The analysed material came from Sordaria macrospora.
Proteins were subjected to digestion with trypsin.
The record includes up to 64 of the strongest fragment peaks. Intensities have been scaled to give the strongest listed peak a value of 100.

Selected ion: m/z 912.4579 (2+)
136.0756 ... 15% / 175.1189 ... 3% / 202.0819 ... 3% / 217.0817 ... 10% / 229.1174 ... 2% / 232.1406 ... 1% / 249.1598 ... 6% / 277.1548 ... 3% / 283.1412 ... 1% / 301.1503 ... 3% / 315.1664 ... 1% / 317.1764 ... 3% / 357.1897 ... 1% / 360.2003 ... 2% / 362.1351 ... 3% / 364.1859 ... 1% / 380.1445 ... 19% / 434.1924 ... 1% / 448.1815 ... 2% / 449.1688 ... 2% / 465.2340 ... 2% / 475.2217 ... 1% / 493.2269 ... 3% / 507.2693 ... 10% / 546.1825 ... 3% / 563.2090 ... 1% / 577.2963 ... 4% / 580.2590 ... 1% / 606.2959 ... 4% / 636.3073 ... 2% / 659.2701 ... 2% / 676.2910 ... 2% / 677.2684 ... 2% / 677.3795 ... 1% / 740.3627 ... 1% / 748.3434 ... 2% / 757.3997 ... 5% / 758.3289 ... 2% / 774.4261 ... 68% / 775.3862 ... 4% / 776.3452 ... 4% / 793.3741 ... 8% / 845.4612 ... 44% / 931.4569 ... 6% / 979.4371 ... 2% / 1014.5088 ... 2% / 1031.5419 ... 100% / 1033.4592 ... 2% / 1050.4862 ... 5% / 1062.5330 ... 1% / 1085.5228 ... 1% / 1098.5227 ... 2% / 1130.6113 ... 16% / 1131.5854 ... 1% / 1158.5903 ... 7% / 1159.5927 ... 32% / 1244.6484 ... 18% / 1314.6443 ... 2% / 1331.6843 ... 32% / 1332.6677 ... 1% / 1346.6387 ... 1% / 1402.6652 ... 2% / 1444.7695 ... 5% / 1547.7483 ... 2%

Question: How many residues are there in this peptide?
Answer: Its length is 16 residues.

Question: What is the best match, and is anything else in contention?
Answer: SEYLSNVWAPGIFANR (99%)

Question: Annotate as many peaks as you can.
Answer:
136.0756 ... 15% imm Y / 175.1189 ... 3% y1 / 202.0819 ... 3% int. SN / 217.0817 ... 10% b2 / 229.1174 ... 2% ? / 232.1406 ... 1% ? / 249.1598 ... 6% int. YL-CO / 277.1548 ... 3% int. YL / 283.1412 ... 1% int. SNV-H2O / 301.1503 ... 3% int. SNV / 315.1664 ... 1% int. LSN / 317.1764 ... 3% ? / 357.1897 ... 1% int. VWA / 360.2003 ... 2% y3 / 362.1351 ... 3% b3-H2O / 364.1859 ... 1% int. YLS / 380.1445 ... 19% b3 / 434.1924 ... 1% ? / 448.1815 ... 2% ? / 449.1688 ... 2% ? / 465.2340 ... 2% a4 / 475.2217 ... 1% b4-H2O / 493.2269 ... 3% b4 / 507.2693 ... 10% y4 / 546.1825 ... 3% ? / 563.2090 ... 1% ? / 577.2963 ... 4% ? / 580.2590 ... 1% b5 / 606.2959 ... 4% ? / 636.3073 ... 2% ? / 659.2701 ... 2% ? / 676.2910 ... 2% b6-H2O / 677.2684 ... 2% ? / 677.3795 ... 1% y6 / 740.3627 ... 1% ? / 748.3434 ... 2% ? / 757.3997 ... 5% y7-NH3 / 758.3289 ... 2% ? / 774.4261 ... 68% y7 / 775.3862 ... 4% ? / 776.3452 ... 4% b7-NH3 / 793.3741 ... 8% b7 / 845.4612 ... 44% y8 / 931.4569 ... 6% ? / 979.4371 ... 2% ? / 1014.5088 ... 2% y9-NH3 / 1031.5419 ... 100% y9 / 1033.4592 ... 2% b9-NH3 / 1050.4862 ... 5% b9 / 1062.5330 ... 1% ? / 1085.5228 ... 1% ? / 1098.5227 ... 2% ? / 1130.6113 ... 16% y10 / 1131.5854 ... 1% ? / 1158.5903 ... 7% ? / 1159.5927 ... 32% ? / 1244.6484 ... 18% y11 / 1314.6443 ... 2% y12-NH3 / 1331.6843 ... 32% y12 / 1332.6677 ... 1% ? / 1346.6387 ... 1% ? / 1402.6652 ... 2% ? / 1444.7695 ... 5% y13 / 1547.7483 ... 2% ?